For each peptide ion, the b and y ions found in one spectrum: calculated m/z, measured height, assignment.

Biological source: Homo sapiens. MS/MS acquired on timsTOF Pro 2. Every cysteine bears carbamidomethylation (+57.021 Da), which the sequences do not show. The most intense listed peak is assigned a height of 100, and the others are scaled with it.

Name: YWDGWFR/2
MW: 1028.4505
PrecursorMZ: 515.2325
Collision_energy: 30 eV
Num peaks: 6
322.187 9 y2
350.150 28 b2
508.267 6 y3
565.288 56 y4
680.315 100 y5
866.394 6 y6

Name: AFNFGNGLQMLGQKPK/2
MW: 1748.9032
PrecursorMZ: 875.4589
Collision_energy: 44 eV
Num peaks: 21
244.166 76 y2
333.156 34 b3
372.261 45 y3
480.224 34 b4
537.246 25 b5
557.341 100 y5
651.289 38 b6
670.425 62 y6
708.310 50 b7
801.465 48 y7
929.524 52 y8
949.453 40 b9
1042.608 15 y9
1080.493 52 b10
1099.629 44 y10
1213.672 65 y11
1250.599 29 b12
1270.694 26 y12
1417.762 67 y13
1506.752 30 b14
1531.805 50 y14

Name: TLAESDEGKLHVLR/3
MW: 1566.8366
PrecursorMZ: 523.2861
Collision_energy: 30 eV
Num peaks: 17
286.176 20 b3
288.203 8 y2
387.271 44 y3
411.769 57 y7(2+)
476.290 46 y8(2+)
524.330 100 y4
533.804 45 y9(2+)
577.320 80 y10(2+)
637.414 97 y5
641.841 25 y11(2+)
677.360 45 y12(2+)
765.509 51 y6
822.531 54 y7
951.573 25 y8
1066.600 22 y9
1153.632 30 y10
1282.675 26 y11

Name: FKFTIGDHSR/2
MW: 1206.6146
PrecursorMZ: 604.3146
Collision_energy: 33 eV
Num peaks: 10
276.171 46 b2
399.210 67 y3
423.239 61 b3
514.237 68 y4
524.287 9 b4
571.258 46 y5
684.342 76 y6
785.390 87 y7
809.419 21 b7
932.458 100 y8

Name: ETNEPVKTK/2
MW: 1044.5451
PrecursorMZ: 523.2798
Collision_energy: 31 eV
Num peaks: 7
376.255 15 y3
474.183 32 b4
475.324 49 y4
572.377 15 y5
701.419 100 y6
815.462 75 y7
899.447 55 b8

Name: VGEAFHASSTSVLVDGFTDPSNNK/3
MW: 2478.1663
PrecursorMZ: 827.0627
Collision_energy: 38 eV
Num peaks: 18
462.231 38 y4
494.230 70 b10(2+)
537.746 20 b11(2+)
559.283 94 y5
587.280 100 b12(2+)
775.358 67 y7
799.373 42 b8
852.915 91 b17(2+)
922.427 39 y8
979.448 73 y9
987.453 95 b10
1074.485 17 b11
1094.475 17 y10
1173.553 33 b12
1193.543 15 y11
1286.638 15 b13
1306.627 18 y12
1500.733 44 b15

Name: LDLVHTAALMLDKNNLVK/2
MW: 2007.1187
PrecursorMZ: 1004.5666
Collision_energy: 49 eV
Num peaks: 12
441.271 74 b4
578.330 40 b5
587.351 93 y5
679.377 67 b6
715.446 100 y6
750.414 93 b7
821.452 93 b8
934.536 18 b9
1187.682 65 y10
1329.756 47 y12
1430.804 53 y13
1567.862 39 y14

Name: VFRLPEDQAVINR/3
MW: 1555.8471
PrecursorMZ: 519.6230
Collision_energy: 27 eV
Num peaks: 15
289.162 100 y2
307.195 53 b5(2+)
402.246 92 y3
403.245 33 b3
429.229 29 b7(2+)
501.314 92 y4
516.329 44 b4
528.777 13 b9(2+)
572.352 82 y5
655.862 71 y11(2+)
729.397 35 y12(2+)
742.425 54 b6
857.452 67 b7
944.480 25 y8
985.510 12 b8

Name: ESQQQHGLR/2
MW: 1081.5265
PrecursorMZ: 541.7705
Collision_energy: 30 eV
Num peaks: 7
345.140 46 b3
345.224 26 y3
482.283 85 y4
601.258 100 b5
610.342 72 y5
738.401 20 y6
866.459 24 y7